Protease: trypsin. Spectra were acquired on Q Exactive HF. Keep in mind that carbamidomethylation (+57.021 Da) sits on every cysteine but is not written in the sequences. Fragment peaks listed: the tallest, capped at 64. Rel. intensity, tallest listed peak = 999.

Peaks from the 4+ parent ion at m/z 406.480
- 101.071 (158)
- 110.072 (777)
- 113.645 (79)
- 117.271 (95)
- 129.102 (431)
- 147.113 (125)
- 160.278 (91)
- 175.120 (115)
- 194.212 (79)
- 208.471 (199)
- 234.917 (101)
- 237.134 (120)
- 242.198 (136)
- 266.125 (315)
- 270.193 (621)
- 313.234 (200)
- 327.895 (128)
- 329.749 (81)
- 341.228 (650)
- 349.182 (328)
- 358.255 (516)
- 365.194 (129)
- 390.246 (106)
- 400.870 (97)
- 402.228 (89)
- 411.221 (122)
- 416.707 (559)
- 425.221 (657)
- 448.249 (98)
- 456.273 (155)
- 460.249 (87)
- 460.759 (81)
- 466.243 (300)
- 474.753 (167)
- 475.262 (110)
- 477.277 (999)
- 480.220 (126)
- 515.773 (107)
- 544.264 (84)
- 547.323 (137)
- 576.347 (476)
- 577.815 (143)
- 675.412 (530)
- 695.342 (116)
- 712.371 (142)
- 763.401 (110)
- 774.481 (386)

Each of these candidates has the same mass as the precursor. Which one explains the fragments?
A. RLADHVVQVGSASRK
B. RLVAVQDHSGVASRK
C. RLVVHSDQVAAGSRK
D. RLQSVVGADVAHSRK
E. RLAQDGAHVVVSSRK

Candidate E. Matched b and y ions stand at 4 for A, 3 for B, 4 for C, 3 for D and 13 for E.

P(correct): 90%
Ion assignments: imm Q = 101.071, imm H = 110.072, y1-H2O = 129.102, y1 = 147.113, internal HV = 237.134, a2 = 242.198, internal GAH = 266.125, b2 = 270.193, a3 = 313.234, b3 = 341.228, internal GAHV = 365.194, y3 = 390.246, parent-NH3++++ = 402.228, b8-NH3++ = 416.707, b8++ = 425.221, y8++ = 456.273, y4-NH3 = 460.249, b9-NH3++ = 466.243, b9++ = 474.753, y4 = 477.277, b10-NH3++ = 515.773, y5 = 576.347, y11++ = 577.815, y6 = 675.412, b7-NH3 = 695.342, b7 = 712.371, y7 = 774.481